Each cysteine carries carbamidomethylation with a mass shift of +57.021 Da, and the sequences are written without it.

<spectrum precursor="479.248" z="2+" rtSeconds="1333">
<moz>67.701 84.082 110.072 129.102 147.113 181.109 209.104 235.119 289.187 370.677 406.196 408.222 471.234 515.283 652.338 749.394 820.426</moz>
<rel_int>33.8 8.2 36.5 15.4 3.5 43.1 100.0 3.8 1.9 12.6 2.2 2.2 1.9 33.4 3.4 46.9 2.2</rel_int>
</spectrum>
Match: HAPHPEAAK [near certain]
Mods: none; Chemical formula: C42H64N14O12; Monoisotopic mass: 956.4828 Da; Explained intensity: 89%; Cleavages seen: 7 of 8; Source protein: Iron(III) iron ABC transporter, periplasmic iron-binding protein (fbpA, Q88CI5); Organism: Pseudomonas putida; Residues whose order the peaks leave open: P5-E6
Peak identities:
* 84.082 = immonium K-NH3
* 110.072 = immonium H
* 129.102 = y1-H2O
* 147.113 = y1
* 181.109 = a2
* 209.104 = b2
* 235.119 = int PH
* 289.187 = y3
* 370.677 = b7++
* 406.196 = b8++
* 515.283 = y5
* 652.338 = y6
* 749.394 = y7
* 820.426 = y8

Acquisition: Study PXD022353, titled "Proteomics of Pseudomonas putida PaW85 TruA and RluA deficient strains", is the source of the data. The sample analysed here came from Pseudomonas putida KT2440. Proteins were subjected to digestion with trypsin. Spectrometer: LTQ Orbitrap XL.